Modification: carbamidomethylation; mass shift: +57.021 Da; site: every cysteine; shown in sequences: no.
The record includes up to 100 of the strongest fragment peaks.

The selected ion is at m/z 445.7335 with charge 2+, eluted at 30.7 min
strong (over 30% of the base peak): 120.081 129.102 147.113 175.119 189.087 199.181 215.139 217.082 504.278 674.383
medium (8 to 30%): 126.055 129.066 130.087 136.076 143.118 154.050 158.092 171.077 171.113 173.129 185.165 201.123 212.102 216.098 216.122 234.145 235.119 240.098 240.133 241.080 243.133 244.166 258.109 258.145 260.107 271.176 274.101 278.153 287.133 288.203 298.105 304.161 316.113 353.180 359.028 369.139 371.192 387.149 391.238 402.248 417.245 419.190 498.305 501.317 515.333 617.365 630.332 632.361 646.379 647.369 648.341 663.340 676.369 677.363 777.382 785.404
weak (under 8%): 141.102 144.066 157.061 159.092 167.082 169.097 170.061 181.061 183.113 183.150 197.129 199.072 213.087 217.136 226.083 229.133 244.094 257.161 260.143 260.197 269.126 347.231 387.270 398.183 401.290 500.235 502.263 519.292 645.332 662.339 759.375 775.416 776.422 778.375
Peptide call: SEGLSLER
Assignment confidence: strong
Could also be: none
Chemical formula: C36H63N11O15
Calculated mass: 889.4505 Da
Intensity explained: 29%
Cleavages seen: 6 of 7
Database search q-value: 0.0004
Source protein: Hepatoma-derived growth factor-related protein 2 (Hdgfl2, Q3UMU9)
Location: 450-457
Protein's organism: Mus musculus
Annotated peaks: y1 175.119, y2 304.161, y3 417.245, y4 504.278, y5 617.365, y6 674.383, b2 217.082, b3 274.101, y1-NH3 158.092, y2-NH3 287.133, b2-H2O 199.072, a2 189.087, int. GLS-H2O 240.133, int. GLS 258.145
Looks chimeric with: LEEQLMK/2 at m/z 445.74, with y1 147.113, b2 243.133, y2 278.153, y3 391.238, b4 500.235, y4 519.292, y5 648.341, y6 777.382

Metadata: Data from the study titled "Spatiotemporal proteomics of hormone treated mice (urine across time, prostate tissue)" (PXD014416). Sample species: Mus musculus. Experimental condition: material: prostate; treatment: untreated; time: 8 weeks. Proteins were digested with trypsin. The fragmentation method was HCD, and the measurements were made on Q Exactive.